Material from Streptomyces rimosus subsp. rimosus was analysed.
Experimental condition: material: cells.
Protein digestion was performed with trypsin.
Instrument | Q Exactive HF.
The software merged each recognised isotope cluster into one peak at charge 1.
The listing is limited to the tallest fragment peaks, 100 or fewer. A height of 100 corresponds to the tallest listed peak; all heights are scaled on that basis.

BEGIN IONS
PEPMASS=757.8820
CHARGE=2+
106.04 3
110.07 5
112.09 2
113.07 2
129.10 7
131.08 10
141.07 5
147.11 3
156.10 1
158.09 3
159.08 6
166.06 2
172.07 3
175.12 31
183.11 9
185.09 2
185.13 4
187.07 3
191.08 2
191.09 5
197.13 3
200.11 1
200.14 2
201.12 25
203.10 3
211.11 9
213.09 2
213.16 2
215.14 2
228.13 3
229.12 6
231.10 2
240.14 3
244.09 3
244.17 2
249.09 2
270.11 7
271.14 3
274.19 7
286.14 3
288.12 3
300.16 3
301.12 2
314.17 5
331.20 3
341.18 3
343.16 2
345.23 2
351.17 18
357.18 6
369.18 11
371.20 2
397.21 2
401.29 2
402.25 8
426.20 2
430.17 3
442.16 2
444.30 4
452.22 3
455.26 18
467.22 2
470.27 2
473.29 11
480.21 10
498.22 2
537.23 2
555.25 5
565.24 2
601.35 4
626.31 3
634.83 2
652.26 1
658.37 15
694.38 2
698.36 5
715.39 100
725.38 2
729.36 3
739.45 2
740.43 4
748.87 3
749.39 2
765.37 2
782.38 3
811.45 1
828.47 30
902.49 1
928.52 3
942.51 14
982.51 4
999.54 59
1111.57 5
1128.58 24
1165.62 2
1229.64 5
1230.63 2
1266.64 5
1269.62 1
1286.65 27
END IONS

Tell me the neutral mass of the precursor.
Applying (m/z − 1.00728) × 2 yields 1513.749 Da.

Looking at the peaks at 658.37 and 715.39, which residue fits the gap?
The residue matching the gap of 57.02 is glycine (G), residue mass 57.02.

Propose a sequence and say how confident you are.
EVGTEGNLGGQAQVR
Estimated probability: 0.99
Also possible: -

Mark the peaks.
112.09 immonium R-NH3, 131.08 internal GT-CO, 141.07 internal GT-H2O, 158.09 y1-NH3, 159.08 internal GT, 172.07 internal GN, 175.12 y1, 187.07 internal EG, 200.11 internal QA, 200.14 internal NL-CO, 201.12 a2, 203.10 internal TE-CO, 211.11 b2-H2O, 213.09 internal TE-H2O, 228.13 internal NL, 229.12 b2, 231.10 internal TE, 270.11 internal GTE-H2O, 274.19 y2, 286.14 b3, 288.12 internal GTE, 301.12 internal EGN, 369.18 b4-H2O, 402.25 y3, 473.29 y4, 498.22 b5-H2O, 555.25 b6-H2O, 601.35 y5, 634.83 y13-H2O^2, 658.37 y6, 698.36 y7-NH3, 715.39 y7, 748.87 parent-H2O^2, 782.38 b8-H2O, 811.45 y8-NH3, 828.47 y8, 942.51 y9, 982.51 y10-NH3, 999.54 y10, 1111.57 y11-NH3, 1128.58 y11, 1229.64 y12, 1269.62 y13-NH3, 1286.65 y13

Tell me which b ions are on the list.
b2 and b3.

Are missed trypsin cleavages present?
No.

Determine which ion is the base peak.
m/z 715.39 = y7; the last 7 residues (GGQAQVR), charge 1+.

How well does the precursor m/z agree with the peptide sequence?
The calculated m/z is 757.8815, so the error is +0.6 ppm.